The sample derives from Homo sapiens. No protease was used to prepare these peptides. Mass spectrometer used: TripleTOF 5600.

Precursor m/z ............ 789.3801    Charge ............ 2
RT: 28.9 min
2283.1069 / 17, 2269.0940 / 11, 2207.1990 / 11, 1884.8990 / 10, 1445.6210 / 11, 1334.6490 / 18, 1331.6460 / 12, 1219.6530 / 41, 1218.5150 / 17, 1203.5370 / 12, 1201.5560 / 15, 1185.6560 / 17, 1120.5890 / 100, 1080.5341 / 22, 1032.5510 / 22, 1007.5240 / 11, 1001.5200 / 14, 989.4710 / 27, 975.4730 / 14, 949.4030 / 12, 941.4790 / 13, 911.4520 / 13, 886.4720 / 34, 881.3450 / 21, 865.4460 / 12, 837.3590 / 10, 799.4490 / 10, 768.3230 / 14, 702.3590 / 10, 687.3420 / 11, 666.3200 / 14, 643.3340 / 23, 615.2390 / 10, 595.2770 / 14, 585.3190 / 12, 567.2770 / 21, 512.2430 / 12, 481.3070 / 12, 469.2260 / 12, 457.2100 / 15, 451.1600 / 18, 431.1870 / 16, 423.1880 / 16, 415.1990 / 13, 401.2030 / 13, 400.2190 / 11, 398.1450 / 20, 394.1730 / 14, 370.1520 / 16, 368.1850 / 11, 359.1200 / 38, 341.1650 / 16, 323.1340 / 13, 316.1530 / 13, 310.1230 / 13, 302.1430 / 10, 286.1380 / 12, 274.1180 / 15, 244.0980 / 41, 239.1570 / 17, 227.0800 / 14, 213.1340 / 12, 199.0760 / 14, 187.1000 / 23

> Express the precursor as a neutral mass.
1576.746 Da. Working: subtract the proton mass 1.00728 from the m/z, then multiply by 2.

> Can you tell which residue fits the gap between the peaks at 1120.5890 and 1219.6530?
It works out to 99.0640, which fits valine (V) (residue mass 99.0684).

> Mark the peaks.
643.3340 is y6, 799.4490 is y7 +R, 400.2190 is y7 2+, 886.4720 is y8 +S, 1120.5890 is y10 +SF, 1219.6530 is y11 +V, 1334.6490 is y12 +D, 244.0980 is b2 +NE, 359.1200 is b3 +D, 1218.5150 is b11, 1331.6460 is b12 +L, 666.3200 is b12 2+

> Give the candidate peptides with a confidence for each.
  NEDVSFSRPADLDL - 99%

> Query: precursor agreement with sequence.
The deviation from the calculated m/z of 789.3757 is +5.5 ppm.